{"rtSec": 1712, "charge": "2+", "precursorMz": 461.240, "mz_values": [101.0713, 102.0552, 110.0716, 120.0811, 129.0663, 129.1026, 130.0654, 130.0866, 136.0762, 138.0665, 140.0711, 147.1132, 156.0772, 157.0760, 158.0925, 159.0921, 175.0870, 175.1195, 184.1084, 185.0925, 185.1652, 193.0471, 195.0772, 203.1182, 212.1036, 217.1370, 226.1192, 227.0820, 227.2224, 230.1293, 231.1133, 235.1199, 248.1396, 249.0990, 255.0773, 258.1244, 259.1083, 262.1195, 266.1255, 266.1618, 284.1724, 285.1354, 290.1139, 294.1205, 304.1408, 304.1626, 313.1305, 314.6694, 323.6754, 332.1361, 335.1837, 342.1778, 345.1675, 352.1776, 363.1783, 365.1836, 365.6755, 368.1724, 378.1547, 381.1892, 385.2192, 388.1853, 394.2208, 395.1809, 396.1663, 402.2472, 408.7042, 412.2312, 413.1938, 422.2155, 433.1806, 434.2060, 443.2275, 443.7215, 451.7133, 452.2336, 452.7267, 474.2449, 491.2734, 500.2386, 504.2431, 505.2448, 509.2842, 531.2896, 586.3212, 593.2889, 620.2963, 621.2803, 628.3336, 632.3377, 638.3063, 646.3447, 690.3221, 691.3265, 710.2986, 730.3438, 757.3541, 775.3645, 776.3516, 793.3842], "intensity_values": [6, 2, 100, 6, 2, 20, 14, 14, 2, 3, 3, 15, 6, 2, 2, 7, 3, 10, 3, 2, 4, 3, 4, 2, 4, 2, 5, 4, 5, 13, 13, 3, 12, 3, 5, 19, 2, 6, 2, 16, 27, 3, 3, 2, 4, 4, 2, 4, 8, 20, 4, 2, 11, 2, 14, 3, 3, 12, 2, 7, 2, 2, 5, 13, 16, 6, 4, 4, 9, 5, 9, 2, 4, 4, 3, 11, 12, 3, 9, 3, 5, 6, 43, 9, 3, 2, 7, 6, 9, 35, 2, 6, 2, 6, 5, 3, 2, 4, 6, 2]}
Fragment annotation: 147.11 y1; 284.17 y2; 412.23 y3; 509.28 y4; 646.34 y5; 323.68 y5^2; 413.19 b3; 638.31 b5; 775.36 b6; 388.19 b6^2; 129.10 y1-H2O; 130.09 y1-NH3; 266.16 y2-H2O; 394.22 y3-H2O; 491.27 y4-H2O; 258.12 b2-H2O; 259.11 b2-NH3; 395.18 b3-H2O; 396.17 b3-NH3; 620.30 b5-H2O; 621.28 b5-NH3; 757.35 b6-H2O; 101.07 a1; 248.14 a2; 452.23 parent-H2O^2; 452.73 parent-NH3^2; 226.12 internal-PQ; 235.12 internal-HP; 266.13 internal-QH; 285.14 internal-FH; 363.18 internal-HPQ; 500.24 internal-HPQH; 110.07 imm H; 120.08 imm F
Suggested sequence: QFHPQHK
Est. probability: 99%
Chemical formula: C42H60N14O10; Calculated mass: 920.4617 Da; Taxon: Danio rerio; Peptide ends: one end was not made by the enzyme

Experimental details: This sample is of Danio rerio origin. The digestion used trypsin. Acquired with HCD fragmentation.